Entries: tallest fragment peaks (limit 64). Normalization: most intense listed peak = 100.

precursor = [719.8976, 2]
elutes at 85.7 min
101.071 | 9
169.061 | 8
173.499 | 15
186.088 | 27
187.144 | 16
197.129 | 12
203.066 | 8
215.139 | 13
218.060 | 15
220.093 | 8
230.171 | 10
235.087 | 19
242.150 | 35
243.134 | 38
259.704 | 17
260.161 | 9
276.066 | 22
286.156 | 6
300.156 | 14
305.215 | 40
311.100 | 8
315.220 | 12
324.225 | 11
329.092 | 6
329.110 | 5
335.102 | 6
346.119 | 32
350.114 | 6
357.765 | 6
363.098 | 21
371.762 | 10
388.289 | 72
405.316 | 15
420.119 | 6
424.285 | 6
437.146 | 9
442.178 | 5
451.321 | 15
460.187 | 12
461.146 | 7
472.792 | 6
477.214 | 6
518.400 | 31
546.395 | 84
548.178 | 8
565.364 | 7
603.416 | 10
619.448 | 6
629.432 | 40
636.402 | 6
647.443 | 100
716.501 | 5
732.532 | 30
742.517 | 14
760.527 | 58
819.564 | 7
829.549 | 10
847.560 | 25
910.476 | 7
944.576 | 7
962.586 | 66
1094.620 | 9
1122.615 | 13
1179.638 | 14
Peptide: K[TMTpro]ITISDC[Carbamidomethyl]GQL
Estimated confidence: 90%
Molecular formula: C55[13C]7H108N14[15N]2O20S; Precursor mass error: -1.1 ppm; Matched intensity: 75%; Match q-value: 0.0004; Residues whose order the peaks leave open: K1-I2, Q9-L10
Peak annotations: y2 = 260.161; y4 = 477.214; b2 = 546.395; b3 = 647.443; b4 = 760.527; b5 = 847.560; b5^2+ = 424.285; b6 = 962.586; b7 = 1122.615; b8 = 1179.638; y2-H2O = 242.150; y2-NH3 = 243.134; y3-NH3 = 300.156; y4-NH3 = 460.187; b3-H2O = 629.432; b4-H2O = 742.517; b5-H2O = 829.549; b6-H2O = 944.576; b6-H2O^2+ = 472.792; a1 = 405.316; a2 = 518.400; a3 = 619.448; a4 = 732.532; a5 = 819.564; a7 = 1094.620; GQ internal = 186.088; IT-CO internal = 187.144; IT-H2O internal = 197.129; SD internal = 203.066; IT internal = 215.139; C[Carbamidomethyl]G internal = 218.060; DC[Carbamidomethyl] internal = 276.066; C[Carbamidomethyl]GQ internal = 346.119; SDC[Carbamidomethyl] internal = 363.098; SDC[Carbamidomethyl]G internal = 420.119; DC[Carbamidomethyl]GQ internal = 461.146; imm(Q) = 101.071; intact tag = 305.215

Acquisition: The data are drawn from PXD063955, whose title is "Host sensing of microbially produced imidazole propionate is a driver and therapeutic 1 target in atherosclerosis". Sample source (organism): Mus musculus. Digestion: trypsin. Instrument and fragmentation method: Orbitrap Fusion, HCD.